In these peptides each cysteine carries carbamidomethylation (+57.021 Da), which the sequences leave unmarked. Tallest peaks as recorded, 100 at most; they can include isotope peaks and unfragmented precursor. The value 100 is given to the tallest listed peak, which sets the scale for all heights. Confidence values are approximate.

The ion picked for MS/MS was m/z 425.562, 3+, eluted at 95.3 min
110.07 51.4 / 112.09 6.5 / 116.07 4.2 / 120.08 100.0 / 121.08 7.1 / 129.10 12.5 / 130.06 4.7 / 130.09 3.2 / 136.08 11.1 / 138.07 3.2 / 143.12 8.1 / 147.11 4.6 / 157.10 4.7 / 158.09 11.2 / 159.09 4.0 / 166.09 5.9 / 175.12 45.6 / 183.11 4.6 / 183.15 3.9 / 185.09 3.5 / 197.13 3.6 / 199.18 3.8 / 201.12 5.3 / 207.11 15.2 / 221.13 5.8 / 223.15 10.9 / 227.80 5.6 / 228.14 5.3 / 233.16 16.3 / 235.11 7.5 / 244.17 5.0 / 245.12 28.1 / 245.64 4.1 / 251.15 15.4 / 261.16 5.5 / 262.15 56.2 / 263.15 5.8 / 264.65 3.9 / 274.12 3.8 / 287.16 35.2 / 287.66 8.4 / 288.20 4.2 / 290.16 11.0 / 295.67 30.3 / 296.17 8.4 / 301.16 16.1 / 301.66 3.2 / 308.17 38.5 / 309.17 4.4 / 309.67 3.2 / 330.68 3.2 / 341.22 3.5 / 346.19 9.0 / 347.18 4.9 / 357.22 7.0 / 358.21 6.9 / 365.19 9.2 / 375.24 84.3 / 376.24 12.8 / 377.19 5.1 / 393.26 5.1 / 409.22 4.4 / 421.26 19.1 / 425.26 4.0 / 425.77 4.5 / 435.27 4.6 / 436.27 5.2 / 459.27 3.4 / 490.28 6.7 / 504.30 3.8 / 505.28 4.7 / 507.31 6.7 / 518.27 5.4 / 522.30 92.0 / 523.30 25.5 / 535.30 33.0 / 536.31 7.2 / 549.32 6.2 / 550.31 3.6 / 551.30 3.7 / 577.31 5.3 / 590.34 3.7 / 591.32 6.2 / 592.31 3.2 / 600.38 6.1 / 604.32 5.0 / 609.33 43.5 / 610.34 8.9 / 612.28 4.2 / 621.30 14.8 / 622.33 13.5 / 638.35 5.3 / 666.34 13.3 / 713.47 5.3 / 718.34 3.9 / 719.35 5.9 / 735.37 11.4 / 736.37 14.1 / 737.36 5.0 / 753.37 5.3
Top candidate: GLHLNMSFISR
P(correct): 0.99
Alternative assignments: none found
Modified residues: none
Molecular formula: C56H91N17O15S
Calculated monoisotopic mass: 1273.6601 Da
Explained intensity: 70%
Cleavages seen: 8 of 10
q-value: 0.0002
From protein: Epoxide hydrolase 1 (Ephx1, Q9D379)
Neutral mass: 1273.664 Da
Residues the ladder does not order: G1-H3
Explained peaks: imm H = 110.07 | imm R-17 = 112.09 | imm F = 120.08 | imm F M+1 = 121.08 | a2 = 143.12 | y1-17 = 158.09 | y1 = 175.12 | int. IS-18 = 183.11 | int. IS = 201.12 | int. SF-28 = 207.11 | int. LH-28 = 223.15 | int. LN = 228.14 | int. FI-28 = 233.16 | int. SF = 235.11 | y2-17 = 245.12 | int. LH = 251.15 | int. FI = 261.16 | y2 = 262.15 | y2 M+1 = 263.15 | b3-18 = 290.16 | b3 = 308.17 | b3 M+1 = 309.17 | y3-18 = 357.22 | y3-17 = 358.21 | int. HLN = 365.19 | y3 = 375.24 | y3 M+1 = 376.24 | b7(2+) = 377.19 | a4 = 393.26 | b4 = 421.26 | y4-18 = 504.30 | a5 = 507.31 | b5-17 = 518.27 | y4 = 522.30 | y4 M+1 = 523.30 | b5 = 535.30 | b5 M+1 = 536.31 | y5-18 = 591.32 | y5-17 = 592.31 | y5 = 609.33 | y5 M+1 = 610.34 | a6 = 638.35 | b6 = 666.34 | b7 = 753.37

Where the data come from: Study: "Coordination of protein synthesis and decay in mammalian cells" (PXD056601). The sample was taken from Mus musculus. Cleavage enzyme: trypsin. The peptide ions were fragmented by HCD; the mass spectrometer was Orbitrap Exploris 480.